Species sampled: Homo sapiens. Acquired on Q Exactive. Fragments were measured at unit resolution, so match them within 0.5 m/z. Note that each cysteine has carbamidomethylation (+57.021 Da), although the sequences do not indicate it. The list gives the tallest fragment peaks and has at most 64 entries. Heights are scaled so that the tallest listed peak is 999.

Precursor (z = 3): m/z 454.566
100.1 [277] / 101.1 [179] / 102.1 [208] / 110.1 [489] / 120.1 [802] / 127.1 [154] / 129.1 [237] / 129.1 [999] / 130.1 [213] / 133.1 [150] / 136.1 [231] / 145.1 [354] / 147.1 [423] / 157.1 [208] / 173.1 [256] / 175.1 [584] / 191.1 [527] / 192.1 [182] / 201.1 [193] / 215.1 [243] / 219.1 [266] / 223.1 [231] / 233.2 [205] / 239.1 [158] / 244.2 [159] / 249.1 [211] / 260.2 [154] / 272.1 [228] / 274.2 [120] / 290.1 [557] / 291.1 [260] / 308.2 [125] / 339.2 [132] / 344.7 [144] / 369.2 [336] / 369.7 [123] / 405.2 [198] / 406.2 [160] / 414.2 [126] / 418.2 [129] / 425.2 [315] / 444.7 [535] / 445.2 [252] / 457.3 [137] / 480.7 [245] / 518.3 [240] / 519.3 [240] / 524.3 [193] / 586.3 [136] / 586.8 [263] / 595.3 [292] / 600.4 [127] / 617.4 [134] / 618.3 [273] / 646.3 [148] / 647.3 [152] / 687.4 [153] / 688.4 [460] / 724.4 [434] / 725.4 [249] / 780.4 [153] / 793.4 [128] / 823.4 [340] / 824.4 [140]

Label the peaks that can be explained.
{"H immonium": 110.1, "Y immonium": 136.1, "a(2)": 145.1, "y(1)-H2O": 157.1, "b(2)": 173.1, "y(1)": 175.1, "y(2)-H2O": 244.2, "y(3)": 425.2, "y(8)^2": 480.7, "y(4)": 524.3, "y(5)": 595.3, "y(11)^2": 646.3, "y(6)": 724.4, "y(6) isotope": 725.4, "y(7)": 823.4, "y(7) isotope": 824.4}

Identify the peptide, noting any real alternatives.
ATQTHVEAVYSR
Est. probability: 90%
Not ruled out: AGLVIPPEKS[+79.9663]DR, probability 5%

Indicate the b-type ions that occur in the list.
b2.

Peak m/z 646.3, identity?
m/z 646.3 is y(11)^2: the last 11 residues (TQTHVEAVYSR), charge 2+.

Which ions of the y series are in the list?
y1, y3, y4, y5, y6, y7, y8 and y11.